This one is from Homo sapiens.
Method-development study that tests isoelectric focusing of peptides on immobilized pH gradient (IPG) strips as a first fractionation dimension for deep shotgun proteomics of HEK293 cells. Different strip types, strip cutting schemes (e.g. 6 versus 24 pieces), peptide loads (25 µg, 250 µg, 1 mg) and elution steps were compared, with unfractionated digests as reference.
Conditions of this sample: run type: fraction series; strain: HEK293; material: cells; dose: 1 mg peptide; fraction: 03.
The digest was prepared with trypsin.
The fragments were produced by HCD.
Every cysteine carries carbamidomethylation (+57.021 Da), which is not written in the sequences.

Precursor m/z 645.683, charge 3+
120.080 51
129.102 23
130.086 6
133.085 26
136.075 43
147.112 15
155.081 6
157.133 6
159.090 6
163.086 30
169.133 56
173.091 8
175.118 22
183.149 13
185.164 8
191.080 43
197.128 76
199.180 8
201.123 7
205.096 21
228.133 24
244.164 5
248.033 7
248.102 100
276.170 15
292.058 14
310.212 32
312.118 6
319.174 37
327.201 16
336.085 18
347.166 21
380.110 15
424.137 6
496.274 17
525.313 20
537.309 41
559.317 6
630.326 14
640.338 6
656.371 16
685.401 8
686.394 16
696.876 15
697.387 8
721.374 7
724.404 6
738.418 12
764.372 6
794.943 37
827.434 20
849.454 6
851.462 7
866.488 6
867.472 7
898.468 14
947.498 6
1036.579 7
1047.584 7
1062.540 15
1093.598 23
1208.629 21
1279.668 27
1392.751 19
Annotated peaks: {"147.11": "y1 +K", "525.31": "y5", "738.42": "y7 +NV", "866.49": "y8 +Q", "1036.58": "y10 +GI", "1093.60": "y11 +G", "1208.63": "y12 +D", "1279.67": "y13 +A", "640.34": "y13 2+", "1392.75": "y14 +I", "696.88": "y14 2+", "794.94": "y16 2+ +PV", "191.08": "b1 +(carb)-F", "248.10": "b2 +G", "347.17": "b3 +V", "656.37": "b6 +PVI", "129.10": "y1-H2O", "130.09": "y1-NH3", "201.12": "y2-NH3", "849.45": "y8-NH3", "163.09": "a1", "319.17": "a3", "169.13": "internal VP-CO", "197.13": "internal VP", "228.13": "internal GGI", "310.21": "internal PVI", "496.27": "internal PVIAD", "120.08": "imm(F)"}
Candidate sequences: {"(carb)-FGVPVIADGGIQNVGHIAK": "firm, 99%"}
Modifications: carbamylation on the N-terminus; Theoretical neutral mass: 1934.0374 Da; Share of listed intensity explained: 62%; Cleavages seen: 12 of 18; Protein's organism: Homo sapiens; Residues the ladder does not order: P4-V5, G10-I11, N13-V14, G15-A18